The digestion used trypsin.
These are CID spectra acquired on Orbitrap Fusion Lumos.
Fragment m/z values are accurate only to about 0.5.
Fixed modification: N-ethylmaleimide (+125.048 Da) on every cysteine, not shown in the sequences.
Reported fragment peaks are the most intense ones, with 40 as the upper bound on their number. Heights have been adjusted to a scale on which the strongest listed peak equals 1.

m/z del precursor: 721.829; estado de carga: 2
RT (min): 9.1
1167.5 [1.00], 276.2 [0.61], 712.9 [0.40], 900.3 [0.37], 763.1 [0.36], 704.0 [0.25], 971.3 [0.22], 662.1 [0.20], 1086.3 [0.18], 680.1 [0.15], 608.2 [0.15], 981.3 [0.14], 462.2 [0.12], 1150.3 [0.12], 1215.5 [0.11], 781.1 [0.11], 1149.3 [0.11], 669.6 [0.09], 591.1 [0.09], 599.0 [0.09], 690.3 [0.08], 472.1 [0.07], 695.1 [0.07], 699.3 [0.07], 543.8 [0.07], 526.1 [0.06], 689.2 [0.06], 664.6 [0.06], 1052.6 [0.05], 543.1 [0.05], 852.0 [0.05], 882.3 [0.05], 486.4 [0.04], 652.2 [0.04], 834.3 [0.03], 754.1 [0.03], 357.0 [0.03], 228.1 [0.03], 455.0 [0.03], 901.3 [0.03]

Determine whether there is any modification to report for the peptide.
None to report.

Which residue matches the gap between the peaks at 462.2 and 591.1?
The interval measures 128.9 and matches glutamate (E), residue mass 129.0.

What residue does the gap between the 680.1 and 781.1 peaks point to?
The gap amounts to 101.0; the matching residue is threonine (T) at residue mass 101.0.

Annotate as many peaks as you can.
[(276.2, "y2"), (462.2, "y4"), (591.1, "y5"), (763.1, "y7"), (900.3, "y8"), (971.3, "y9"), (486.4, "y9^2+"), (1086.3, "y10"), (543.8, "y10^2+"), (1215.5, "y11"), (608.2, "y11^2+"), (664.6, "y12^2+"), (228.1, "b2"), (357.0, "b3"), (472.1, "b4"), (543.1, "b5"), (680.1, "b6"), (781.1, "b7"), (852.0, "b8"), (981.3, "b9"), (1167.5, "b11"), (882.3, "y8-H2O"), (455.0, "b4-NH3"), (526.1, "b5-NH3"), (834.3, "b8-H2O"), (1149.3, "b11-H2O"), (1150.3, "b11-NH3"), (652.2, "a6"), (662.1, "y6 or b6-H2O"), (712.9, "prec-H2O^2+"), (901.3, "y8 iso1")]

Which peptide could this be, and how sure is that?
NLEDAHTAEADTR
Match confidence: 99%

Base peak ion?
The ion observed at m/z 1167.5 is b11. It represents the first 11 residues (NLEDAHTAEAD), charge 1+.

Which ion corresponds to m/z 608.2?
The ion y11^2+ gives the peak at m/z 608.2; it corresponds to the last 11 residues (EDAHTAEADTR), charge 2+.

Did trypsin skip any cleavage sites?
There are none.